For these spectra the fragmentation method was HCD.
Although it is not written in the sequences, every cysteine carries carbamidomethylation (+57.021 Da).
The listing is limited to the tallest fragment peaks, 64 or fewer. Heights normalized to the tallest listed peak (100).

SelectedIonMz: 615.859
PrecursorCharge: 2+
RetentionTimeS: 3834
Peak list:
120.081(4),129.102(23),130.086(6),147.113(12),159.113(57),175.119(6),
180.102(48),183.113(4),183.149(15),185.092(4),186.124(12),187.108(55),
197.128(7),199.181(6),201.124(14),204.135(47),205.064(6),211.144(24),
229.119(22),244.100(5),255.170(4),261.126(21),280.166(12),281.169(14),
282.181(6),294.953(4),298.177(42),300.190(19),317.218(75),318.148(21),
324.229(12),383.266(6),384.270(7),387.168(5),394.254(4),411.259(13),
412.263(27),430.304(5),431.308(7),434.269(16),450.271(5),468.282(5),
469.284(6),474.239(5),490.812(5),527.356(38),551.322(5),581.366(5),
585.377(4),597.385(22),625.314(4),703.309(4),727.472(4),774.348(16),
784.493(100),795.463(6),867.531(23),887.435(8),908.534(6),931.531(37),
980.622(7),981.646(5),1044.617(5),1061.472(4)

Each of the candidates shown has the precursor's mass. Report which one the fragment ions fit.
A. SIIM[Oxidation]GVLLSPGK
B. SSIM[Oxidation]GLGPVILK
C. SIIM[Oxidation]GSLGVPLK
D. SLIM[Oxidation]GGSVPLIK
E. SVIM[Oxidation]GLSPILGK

(E)
For the b and y ions, the match counts are 3 for A, 1 for B, 2 for C, 2 for D and 11 for E.

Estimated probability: 99%
Explained peaks: y1 +K at 147.113 | y2 +G at 204.135 | y3 +L at 317.218 | y4 +I at 430.304 | y5 +P at 527.356 | y7 +LS at 727.472 | y8 +G at 784.493 | y9 +M[Oxidation] at 931.531 | y10 +I at 1044.617 | b2 +SV at 187.108 | b3 +I at 300.190 | y1-H2O at 129.102 | y1-NH3 at 130.086 | y2-H2O at 186.124 | y9-CH4SO at 867.531 | y10-CH4SO at 980.622 | b3-H2O at 282.181 | a2 at 159.113 | internal-LS-H2O at 183.113 | internal-PI-CO at 183.149 | internal-SP at 185.092 | internal-LS at 201.124 | internal-M[Oxidation]G at 205.064 | internal-PI at 211.144 | internal-IM[Oxidation] at 261.126 | internal-LSP-H2O at 280.166 | internal-LSP at 298.177 | internal-IM[Oxidation]G at 318.148 | internal-PIL at 324.229 | internal-LSPI at 411.259